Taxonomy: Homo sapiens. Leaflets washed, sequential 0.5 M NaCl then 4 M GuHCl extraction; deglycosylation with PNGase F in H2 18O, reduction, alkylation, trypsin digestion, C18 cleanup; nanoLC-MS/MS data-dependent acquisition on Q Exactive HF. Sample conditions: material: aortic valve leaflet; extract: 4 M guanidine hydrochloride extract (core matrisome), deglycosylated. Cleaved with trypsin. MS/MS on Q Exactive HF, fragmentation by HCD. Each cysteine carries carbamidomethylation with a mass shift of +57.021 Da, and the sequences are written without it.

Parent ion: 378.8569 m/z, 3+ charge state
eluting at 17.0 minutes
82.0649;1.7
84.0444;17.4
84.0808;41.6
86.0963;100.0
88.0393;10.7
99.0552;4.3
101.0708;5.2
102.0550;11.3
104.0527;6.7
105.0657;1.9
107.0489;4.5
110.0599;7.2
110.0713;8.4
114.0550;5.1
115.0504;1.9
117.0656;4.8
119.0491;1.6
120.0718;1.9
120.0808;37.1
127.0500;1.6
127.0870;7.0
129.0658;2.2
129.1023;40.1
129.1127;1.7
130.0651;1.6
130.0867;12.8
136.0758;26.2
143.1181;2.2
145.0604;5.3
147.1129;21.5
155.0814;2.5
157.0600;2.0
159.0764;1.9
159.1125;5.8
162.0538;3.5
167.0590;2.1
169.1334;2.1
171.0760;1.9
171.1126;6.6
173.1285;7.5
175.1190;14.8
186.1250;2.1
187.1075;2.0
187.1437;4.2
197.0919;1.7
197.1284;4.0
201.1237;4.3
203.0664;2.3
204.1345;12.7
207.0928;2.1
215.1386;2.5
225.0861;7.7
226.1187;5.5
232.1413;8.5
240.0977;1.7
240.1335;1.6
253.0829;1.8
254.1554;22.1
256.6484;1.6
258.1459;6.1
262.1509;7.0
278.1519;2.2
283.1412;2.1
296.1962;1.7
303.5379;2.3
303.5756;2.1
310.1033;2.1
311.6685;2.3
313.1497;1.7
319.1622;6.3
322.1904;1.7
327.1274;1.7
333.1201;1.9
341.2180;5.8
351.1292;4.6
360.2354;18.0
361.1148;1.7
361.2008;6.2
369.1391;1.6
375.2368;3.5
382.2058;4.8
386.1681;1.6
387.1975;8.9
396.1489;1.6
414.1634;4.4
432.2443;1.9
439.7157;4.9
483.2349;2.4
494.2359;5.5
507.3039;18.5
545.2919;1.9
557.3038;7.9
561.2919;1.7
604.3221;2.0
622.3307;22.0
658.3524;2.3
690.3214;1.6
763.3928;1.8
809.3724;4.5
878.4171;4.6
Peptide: (+26.02)-QDGSVDFGRK (prob. 85%)
PTMs: an acetaldehyde adduct on the N-terminus
Cleavages seen: 7 of 9
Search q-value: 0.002
From protein: Fibrinogen beta chain (FGB, P02675)
Residues: 286-295
Protein's organism: Homo sapiens
Neutral mass: 1133.549 Da
Residues whose order the peaks leave open: D2-G3, G8-R9
What each peak is: immonium Q-NH3 = 84.0444, immonium K-NH3 = 84.0808, immonium D = 88.0393, immonium Q = 101.0708, immonium F = 120.0808, a1 = 127.0870, y1-H2O = 129.1023, immonium R = 129.1127, y1-NH3 = 130.0867, y1 = 147.1129, b1 = 155.0814, b2-NH3 = 253.0829, y4^2 = 254.1554, b3-NH3 = 310.1033, y5^2 = 311.6685, b3 = 327.1274, y3 = 360.2354, y6^2 = 361.2008, a4 = 386.1681, b4-H2O = 396.1489, b4 = 414.1634, y4 = 507.3039, y5-H2O = 604.3221, y5 = 622.3307